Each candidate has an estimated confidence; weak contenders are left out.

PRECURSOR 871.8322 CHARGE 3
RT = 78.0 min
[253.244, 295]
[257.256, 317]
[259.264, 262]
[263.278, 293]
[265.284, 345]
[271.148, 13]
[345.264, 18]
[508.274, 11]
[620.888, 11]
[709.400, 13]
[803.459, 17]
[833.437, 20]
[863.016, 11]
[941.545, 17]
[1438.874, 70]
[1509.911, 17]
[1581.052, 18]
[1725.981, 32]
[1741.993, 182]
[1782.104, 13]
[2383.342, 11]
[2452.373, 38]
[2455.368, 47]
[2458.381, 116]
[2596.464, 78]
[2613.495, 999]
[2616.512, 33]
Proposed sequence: (tmtpro)-TGNQQSIAAPTVK(tmtpro)EEK(tmtpro)
P(correct): 90%
Other candidates: n/a
Formula: C95[13C]21H196N24[15N]6O36
Theoretical neutral mass: 2612.4955 Da
Matched intensity: 34%
Cleavages seen: 5 of 15
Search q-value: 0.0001
Precursor neutral mass: 2612.475 Da
Identified fragments: y5^2+ at 620.888, y3 at 709.400, b5 at 833.437, y7 at 1438.874, y8 at 1509.911, p at 2613.495

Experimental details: Biological source: Cricetulus griseus. Recorded for this sample: run type: fraction series; strain: CHO-K1 GS; material: cells; extract: tryptic peptides, high pH reversed-phase fraction; fraction: fraction 3. The digestion used trypsin. Acquisition was done on timsTOF Pro.